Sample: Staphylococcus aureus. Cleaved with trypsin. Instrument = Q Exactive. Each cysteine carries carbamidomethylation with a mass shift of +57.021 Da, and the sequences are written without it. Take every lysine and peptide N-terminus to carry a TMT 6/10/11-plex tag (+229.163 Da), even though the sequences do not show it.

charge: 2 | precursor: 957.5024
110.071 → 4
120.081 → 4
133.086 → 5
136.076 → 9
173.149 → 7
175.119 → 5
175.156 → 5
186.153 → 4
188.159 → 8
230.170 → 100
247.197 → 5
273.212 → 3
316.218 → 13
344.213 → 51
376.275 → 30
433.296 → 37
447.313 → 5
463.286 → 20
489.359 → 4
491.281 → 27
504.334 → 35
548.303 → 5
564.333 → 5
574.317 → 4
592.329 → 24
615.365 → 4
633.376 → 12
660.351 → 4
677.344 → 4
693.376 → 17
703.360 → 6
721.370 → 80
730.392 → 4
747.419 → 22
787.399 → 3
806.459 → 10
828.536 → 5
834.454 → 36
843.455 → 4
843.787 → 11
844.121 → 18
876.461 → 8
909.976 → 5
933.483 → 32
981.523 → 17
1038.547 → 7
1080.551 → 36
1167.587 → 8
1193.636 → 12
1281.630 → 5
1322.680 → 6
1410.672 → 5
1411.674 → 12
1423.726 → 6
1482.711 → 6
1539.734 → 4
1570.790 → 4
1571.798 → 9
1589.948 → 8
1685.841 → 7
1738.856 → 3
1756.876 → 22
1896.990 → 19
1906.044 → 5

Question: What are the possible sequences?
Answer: NFTEIFGENEAGK
Match confidence: very high, 99%
Alternative assignments: none close

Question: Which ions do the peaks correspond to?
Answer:
  120.081 immonium F
  230.170 whole tag
  316.218 a1
  344.213 b1
  376.275 y1
  433.296 y2
  463.286 a2
  491.281 b2
  504.334 y3
  564.333 a3
  574.317 b3-18
  592.329 b3
  615.365 y4-18
  633.376 y4
  693.376 a4
  703.360 b4-18
  721.370 b4
  730.392 y5-17
  747.419 y5
  806.459 a5
  834.454 b5
  876.461 y6
  933.483 y7
  981.523 b6
  1038.547 b7
  1080.551 y8
  1167.587 b8
  1193.636 y9
  1281.630 b9
  1322.680 y10
  1410.672 b10
  1423.726 y11
  1570.790 y12

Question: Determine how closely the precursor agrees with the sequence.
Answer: The theoretical value, m/z 957.5041, yields a relative error of -1.8 ppm.

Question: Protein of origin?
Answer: DNA repair protein Rad50 (EQ90_10465, A0A2C9TJZ8), residues 24 to 36; the same sequence is also encoded elsewhere (other genes: 20).

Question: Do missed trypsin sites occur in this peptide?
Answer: Missed sites: 0.

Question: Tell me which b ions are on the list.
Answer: b1, b2, b3, b4, b5, b6, b7, b8, b9 and b10.